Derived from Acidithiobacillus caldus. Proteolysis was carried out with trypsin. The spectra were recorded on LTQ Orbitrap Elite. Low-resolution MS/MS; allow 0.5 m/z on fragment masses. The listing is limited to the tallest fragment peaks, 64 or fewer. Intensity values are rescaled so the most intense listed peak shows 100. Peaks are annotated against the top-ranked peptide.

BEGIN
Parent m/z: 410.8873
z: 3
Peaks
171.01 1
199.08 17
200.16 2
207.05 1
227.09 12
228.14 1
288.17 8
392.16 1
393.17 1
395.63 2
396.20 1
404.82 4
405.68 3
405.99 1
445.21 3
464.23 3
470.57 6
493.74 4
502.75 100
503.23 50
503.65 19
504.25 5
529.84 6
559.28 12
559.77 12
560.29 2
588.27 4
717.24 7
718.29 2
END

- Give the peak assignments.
  502.75 (y8 2+), 199.08 (a2), 227.09 (b2), 559.28 (y9 2+), 288.17 (y2), 493.74 (y8-H2O 2+), 445.21 (y7 2+)

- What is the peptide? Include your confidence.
  IIDVYHSDLR
Estimated confidence: secure, 99%

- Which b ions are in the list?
  b2.